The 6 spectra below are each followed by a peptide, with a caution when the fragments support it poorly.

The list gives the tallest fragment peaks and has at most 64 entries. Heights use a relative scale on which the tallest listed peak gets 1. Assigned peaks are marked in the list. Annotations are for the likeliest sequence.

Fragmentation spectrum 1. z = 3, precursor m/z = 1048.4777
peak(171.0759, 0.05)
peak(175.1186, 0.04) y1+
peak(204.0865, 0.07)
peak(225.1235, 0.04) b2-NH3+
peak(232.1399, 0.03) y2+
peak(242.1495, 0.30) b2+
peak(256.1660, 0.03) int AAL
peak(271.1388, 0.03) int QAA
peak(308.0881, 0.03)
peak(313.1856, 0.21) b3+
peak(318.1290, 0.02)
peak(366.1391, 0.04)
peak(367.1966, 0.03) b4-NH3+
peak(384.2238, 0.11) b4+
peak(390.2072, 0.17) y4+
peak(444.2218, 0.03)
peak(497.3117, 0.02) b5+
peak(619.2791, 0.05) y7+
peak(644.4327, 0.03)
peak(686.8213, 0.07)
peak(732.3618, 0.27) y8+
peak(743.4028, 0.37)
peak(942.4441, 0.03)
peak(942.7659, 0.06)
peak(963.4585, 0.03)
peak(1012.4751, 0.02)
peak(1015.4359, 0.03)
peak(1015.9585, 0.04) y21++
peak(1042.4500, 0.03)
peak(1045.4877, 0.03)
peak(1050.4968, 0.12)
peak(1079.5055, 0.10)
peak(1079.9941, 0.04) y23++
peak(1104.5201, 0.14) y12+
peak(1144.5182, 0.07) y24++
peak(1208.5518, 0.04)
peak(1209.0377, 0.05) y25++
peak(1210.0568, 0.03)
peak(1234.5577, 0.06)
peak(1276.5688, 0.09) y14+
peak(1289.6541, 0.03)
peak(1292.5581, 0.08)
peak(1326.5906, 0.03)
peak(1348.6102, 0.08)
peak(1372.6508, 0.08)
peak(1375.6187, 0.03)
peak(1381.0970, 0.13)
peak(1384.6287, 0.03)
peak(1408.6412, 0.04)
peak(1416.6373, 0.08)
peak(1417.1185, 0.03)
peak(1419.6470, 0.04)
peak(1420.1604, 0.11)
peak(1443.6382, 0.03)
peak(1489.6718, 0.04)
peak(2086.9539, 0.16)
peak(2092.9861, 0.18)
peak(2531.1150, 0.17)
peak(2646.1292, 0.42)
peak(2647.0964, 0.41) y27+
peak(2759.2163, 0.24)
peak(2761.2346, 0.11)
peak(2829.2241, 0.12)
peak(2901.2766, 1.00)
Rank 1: LQAALDDEEAGGRPAM(ox)EPGN(deam)GSLDLGGDSAGR (40%); or other (60%)

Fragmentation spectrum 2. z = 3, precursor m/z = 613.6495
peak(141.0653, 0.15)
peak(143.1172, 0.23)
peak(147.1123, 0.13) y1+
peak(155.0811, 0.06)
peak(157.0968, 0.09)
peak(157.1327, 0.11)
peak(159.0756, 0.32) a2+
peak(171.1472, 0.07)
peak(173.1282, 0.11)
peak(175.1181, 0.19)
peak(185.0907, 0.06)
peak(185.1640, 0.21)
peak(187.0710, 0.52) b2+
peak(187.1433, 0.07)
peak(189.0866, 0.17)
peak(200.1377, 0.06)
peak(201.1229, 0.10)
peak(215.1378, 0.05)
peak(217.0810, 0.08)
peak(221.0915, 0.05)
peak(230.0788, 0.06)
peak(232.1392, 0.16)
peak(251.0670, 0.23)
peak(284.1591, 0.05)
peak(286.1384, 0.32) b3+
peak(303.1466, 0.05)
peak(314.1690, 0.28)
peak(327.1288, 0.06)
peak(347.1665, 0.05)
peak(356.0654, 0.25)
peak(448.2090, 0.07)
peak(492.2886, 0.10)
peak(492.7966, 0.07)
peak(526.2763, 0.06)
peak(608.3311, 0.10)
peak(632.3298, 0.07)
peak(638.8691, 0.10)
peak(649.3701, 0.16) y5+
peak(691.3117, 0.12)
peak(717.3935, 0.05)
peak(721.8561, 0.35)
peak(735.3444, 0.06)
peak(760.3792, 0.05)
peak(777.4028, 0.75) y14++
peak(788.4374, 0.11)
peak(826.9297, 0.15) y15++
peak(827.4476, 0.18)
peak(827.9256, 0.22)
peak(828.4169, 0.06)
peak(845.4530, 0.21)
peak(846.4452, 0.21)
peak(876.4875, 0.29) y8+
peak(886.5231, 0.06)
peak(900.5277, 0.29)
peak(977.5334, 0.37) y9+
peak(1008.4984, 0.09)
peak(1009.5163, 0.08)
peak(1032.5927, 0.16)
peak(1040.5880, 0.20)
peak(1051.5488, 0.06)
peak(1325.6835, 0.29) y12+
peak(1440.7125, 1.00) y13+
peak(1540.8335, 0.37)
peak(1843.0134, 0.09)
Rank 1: GEVLDNSFTGGIC(cam)K(me)TVK (80%); or GEVLDNSFTGGIC(cam)KTVK(me) (5%); or other (15%)
The peaks do not settle the modification site.

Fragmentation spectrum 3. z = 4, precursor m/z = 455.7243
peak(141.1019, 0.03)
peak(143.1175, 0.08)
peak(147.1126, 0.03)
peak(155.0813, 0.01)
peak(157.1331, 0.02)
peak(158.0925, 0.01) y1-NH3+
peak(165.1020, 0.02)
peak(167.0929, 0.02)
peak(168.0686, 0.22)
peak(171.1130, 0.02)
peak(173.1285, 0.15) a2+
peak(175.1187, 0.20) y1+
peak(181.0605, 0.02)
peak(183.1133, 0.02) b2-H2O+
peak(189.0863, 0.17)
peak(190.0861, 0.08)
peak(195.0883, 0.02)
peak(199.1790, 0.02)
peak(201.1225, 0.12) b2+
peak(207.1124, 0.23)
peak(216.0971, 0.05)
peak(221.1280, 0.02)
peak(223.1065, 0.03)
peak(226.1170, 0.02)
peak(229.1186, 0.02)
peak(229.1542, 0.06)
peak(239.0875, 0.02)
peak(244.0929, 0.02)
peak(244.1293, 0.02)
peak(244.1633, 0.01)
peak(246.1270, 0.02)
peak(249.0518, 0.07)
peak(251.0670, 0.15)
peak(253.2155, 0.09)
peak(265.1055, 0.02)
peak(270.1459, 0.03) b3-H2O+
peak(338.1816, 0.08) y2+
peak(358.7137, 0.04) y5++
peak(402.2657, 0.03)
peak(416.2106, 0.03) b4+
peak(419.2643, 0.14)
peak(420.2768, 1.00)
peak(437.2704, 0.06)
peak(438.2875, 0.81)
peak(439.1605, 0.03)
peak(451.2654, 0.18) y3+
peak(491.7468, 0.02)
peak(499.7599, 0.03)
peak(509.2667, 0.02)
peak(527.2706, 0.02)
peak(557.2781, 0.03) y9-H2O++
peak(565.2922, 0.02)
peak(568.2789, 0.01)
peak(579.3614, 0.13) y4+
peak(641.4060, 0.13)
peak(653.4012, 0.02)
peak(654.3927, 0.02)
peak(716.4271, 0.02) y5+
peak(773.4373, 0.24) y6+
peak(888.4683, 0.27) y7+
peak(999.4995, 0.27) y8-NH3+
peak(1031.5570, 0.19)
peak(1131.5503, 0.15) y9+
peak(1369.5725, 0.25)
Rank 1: VTSQC(cam)LDQN(deam)GHKLYR (90%)
Modifications: carbamidomethylation on C5 and deamidation on N9 | Elemental formula: C76H122N24O26S | Intensity explained: 31%

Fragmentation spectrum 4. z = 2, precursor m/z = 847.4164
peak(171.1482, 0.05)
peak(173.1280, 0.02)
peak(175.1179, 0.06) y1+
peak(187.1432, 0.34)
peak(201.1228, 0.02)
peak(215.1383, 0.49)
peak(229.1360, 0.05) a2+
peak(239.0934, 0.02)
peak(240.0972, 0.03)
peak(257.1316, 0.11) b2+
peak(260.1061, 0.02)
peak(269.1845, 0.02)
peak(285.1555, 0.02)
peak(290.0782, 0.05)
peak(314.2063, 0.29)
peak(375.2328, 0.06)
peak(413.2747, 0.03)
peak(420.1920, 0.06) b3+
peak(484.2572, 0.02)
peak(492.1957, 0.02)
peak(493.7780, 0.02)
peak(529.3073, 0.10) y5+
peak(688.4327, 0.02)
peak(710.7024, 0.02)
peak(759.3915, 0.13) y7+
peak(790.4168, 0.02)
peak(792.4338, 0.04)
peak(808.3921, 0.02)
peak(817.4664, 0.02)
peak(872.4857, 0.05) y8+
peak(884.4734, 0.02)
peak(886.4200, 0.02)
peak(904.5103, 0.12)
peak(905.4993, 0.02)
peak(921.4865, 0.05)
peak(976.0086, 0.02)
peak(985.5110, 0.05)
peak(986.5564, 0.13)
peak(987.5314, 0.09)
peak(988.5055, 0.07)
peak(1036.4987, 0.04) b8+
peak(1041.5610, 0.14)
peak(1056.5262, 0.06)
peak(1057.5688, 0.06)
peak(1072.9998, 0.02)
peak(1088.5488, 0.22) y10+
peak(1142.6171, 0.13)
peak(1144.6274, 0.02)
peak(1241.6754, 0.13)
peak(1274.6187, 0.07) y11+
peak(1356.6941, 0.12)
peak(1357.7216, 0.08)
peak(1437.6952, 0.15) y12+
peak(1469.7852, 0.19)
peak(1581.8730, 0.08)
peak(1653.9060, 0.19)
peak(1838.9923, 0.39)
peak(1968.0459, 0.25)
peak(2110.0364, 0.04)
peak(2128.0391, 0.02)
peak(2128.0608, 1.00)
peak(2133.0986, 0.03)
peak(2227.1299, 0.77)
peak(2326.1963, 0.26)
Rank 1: (+26)-MVYWTDITEPSIGR (35%); or other (65%)

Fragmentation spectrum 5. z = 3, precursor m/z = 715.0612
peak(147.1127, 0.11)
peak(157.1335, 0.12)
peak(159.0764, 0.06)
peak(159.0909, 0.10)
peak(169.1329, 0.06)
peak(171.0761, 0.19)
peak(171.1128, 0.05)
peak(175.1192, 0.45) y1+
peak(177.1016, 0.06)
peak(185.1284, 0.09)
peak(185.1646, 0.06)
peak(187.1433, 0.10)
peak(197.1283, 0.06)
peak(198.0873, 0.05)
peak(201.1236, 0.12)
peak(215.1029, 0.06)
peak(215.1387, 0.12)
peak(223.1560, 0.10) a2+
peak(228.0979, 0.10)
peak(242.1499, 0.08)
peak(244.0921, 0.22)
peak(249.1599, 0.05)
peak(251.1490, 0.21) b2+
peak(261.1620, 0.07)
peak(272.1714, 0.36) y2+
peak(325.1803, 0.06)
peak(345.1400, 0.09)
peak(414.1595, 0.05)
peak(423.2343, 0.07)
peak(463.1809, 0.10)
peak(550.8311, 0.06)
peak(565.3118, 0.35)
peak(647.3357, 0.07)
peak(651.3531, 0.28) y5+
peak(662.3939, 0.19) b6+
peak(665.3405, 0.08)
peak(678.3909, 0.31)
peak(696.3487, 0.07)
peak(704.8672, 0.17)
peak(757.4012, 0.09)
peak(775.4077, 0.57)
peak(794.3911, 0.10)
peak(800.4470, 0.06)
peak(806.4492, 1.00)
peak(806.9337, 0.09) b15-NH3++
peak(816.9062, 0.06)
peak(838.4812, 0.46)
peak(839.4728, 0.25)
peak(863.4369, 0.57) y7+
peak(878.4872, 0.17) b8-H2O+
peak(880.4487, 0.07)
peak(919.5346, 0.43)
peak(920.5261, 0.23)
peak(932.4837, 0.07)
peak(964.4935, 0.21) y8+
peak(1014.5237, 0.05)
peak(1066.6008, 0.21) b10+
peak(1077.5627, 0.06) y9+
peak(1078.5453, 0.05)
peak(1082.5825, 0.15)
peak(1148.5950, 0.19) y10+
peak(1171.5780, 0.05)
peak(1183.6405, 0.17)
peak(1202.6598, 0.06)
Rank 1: HLGVK(fo)VFSVAITPDHLEPR (85%); or other (15%)
Modifications: formylation on K5 | Elemental formula: C98H155N27O27 | Intensity explained: 30%

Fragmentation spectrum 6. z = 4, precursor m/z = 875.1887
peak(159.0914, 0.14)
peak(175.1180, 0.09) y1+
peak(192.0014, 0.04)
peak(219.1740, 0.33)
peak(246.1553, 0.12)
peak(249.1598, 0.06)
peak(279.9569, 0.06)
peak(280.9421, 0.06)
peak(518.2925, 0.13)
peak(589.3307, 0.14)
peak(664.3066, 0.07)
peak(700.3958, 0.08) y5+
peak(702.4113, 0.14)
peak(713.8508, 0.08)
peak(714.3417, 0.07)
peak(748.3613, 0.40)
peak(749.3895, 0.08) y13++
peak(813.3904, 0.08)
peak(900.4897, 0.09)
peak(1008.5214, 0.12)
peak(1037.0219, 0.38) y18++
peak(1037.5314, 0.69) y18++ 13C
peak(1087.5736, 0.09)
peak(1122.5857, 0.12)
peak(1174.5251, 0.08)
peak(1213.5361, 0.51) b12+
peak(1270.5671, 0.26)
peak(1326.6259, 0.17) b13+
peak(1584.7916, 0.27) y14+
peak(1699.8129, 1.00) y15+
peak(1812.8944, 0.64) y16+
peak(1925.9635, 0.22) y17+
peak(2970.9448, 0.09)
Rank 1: YPPPAVESDAADIVFLIDSSEGVRPDGFAH(cam)IR (25%); or YPPPAVESDAADIVFLIDSSE(cam)GVRPDGFAHIR (10%); or other (65%)
The peaks do not settle the modification site.

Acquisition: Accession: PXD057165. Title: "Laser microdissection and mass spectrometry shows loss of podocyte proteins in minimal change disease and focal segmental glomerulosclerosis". Source organism: Homo sapiens. Observational proteomic study comparing podocyte proteins in laser-microdissected glomeruli from kidney biopsies of adults with minimal change disease and primary focal segmental glomerulosclerosis against membranous nephropathy (proteinuric control) and time-zero kidney transplant biopsies (nonproteinuric control). Each case was processed and analysed separately by label-free LC-MS/MS. Protease for the digest: trypsin. Spectrometer: Q Exactive.